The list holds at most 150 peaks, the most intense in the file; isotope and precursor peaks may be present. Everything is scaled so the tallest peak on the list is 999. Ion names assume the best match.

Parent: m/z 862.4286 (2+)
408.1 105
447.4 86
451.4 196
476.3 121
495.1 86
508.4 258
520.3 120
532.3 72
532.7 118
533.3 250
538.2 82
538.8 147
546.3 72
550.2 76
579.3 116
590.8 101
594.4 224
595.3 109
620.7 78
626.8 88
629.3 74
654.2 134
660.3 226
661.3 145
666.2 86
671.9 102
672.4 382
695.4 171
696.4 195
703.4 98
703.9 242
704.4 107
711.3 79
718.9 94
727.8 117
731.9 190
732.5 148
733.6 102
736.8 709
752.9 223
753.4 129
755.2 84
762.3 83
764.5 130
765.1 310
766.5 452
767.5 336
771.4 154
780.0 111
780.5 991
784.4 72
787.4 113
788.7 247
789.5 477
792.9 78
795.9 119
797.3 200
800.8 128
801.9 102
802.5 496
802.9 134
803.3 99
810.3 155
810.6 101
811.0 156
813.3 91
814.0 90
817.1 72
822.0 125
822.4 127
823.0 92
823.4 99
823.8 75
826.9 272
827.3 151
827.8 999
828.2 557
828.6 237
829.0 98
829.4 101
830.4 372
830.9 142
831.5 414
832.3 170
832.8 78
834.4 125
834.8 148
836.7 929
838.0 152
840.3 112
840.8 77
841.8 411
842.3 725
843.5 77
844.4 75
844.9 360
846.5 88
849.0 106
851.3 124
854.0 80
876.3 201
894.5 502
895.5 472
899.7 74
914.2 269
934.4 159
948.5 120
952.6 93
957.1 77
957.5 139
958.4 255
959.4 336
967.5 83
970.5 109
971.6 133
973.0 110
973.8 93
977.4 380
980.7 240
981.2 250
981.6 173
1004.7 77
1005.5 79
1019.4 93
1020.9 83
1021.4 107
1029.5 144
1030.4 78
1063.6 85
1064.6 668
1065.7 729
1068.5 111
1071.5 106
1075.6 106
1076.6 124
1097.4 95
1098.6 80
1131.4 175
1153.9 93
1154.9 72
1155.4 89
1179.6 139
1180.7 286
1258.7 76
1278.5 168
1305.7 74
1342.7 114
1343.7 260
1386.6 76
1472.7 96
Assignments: {"447.4": "b2", "594.4": "b3", "595.3": "b3+i", "660.3": "y5", "695.4": "b4", "766.5": "b5", "830.4": "y7", "894.5": "b7", "958.4": "y9", "1029.5": "y10", "1030.4": "y10+i", "1064.6": "b9", "1179.6": "b10", "1342.7": "b11"}
Top hit: [TMTpro]-AAFTAGAGIDYESF
Reliability: probable, 90%
Mods: a TMTpro tag on the N-terminus
Elemental formula: C73[13C]7H115N15[15N]2O25
Calculated mass: 1722.8426 Da
Matched intensity: 13%
Bond coverage: 8 of 13
Protein match: Desferrioxamine E biosynthesis protein DesD, Siderophore synthetase superfamily, group C, Siderophore synthetase component, ligase (KY5_2924, A0A291Q8I5)
Location: 191-204
Taxon: Streptomyces formicae
Termini: one end was not made by the enzyme

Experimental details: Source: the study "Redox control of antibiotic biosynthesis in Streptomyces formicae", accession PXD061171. The sample comes from Streptomyces formicae. Recorded for this sample: material: whole-cell biomass; medium: SFM agar; time: 5 days growth. The digestion used trypsin. Note that the data were acquired on Orbitrap Eclipse with CID fragmentation. Expect fragment mass errors of up to 0.5 m/z.